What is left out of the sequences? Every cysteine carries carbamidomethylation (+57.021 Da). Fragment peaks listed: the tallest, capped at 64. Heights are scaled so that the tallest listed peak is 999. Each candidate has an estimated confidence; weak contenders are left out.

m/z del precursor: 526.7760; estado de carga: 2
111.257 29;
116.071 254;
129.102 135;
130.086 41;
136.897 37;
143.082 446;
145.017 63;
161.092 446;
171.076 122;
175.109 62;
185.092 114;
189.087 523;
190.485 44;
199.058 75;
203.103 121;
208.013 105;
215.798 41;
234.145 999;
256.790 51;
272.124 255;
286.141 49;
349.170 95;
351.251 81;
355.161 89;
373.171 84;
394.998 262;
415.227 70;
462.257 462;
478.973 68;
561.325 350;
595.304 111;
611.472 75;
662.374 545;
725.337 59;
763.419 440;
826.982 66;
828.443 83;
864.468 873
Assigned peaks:
mz,ion
234.145,y2 +SK
349.170,y3 +D
462.257,y4 +I
561.325,y5 +V
662.374,y6 +T
763.419,y7 +T
864.468,y8 +T
189.087,b2 +ST
129.102,y1-H2O
130.086,y1-NH3
171.076,b2-H2O
272.124,b3-H2O
373.171,b4-H2O
161.092,a2
175.109,int. TT-CO
185.092,int. TT-H2O
203.103,int. TT
Suggested sequence: STTTTVIDSK
Probability correct: 99%
Alternative assignments: none close
Mods: none
Calculated mass: 1051.5397 Da
Share of listed intensity explained: 72%
Bond coverage: 7 of 9
Organism: Homo sapiens
Neutral mass: 1051.537 Da
Residues the ladder does not order: S1-T2, S9-K10

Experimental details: The sample was taken from Homo sapiens. Fragmentation = HCD.